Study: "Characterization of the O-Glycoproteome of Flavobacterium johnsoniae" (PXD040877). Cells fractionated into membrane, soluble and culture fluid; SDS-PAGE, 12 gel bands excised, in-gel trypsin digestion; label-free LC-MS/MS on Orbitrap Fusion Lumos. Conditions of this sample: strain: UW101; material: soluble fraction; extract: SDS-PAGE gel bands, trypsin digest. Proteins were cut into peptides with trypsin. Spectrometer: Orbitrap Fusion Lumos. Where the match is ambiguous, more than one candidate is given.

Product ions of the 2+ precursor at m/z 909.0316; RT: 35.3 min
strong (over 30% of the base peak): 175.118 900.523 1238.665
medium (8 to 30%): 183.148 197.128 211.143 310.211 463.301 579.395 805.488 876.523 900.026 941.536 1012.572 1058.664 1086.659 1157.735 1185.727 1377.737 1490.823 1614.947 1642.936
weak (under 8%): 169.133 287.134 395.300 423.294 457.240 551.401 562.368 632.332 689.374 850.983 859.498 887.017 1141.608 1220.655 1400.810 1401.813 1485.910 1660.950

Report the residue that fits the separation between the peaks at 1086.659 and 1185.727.
A difference of 99.068 is observed; it matches valine (V), residue mass 99.068.

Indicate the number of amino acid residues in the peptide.
The peptide has 17 residues.

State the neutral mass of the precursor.
1816.049 Da, where the mass equals 2 times (m/z − 1.00728).

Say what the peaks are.
1238.665 (y12); 175.118 (y1); 900.523 (precursor-NH3²⁺); 1012.572 (y10); 941.536 (y9); 900.026 (precursor-H2O²⁺); 579.395 (b5); 310.211 (b3); 805.488 (b7); 1086.659 (b10); 1614.947 (a16); 197.128 (b2); 211.143 (int PL); 1157.735 (a11); 1642.936 (b16); 1058.664 (a10); 876.523 (b8); 1377.737 (y13-NH3); 1185.727 (b11); 183.148 (int PL-CO); 1490.823 (y14-NH3); 850.983 (y16-NH3²⁺); 859.498 (y16²⁺); 632.332 (y6); 1141.608 (y11); 169.133 (a2); 287.134 (y2-NH3); 562.368 (b5-NH3); 551.401 (a5); 423.294 (b4); 689.374 (y13-NH3²⁺); 457.240 (y4-NH3); 1401.813 (b14 isotope); 1400.810 (b14); 1220.655 (y12-H2O); 395.300 (a4)

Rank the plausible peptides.
VPLIRPEAPIVGTGLER 99%

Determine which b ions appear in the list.
b2, b3, b4, b5, b7, b8, b10, b11, b14 and b16.

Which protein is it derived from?
DNA-directed RNA polymerase subunit beta (rpoB, A5FIJ3), residues 652 to 668.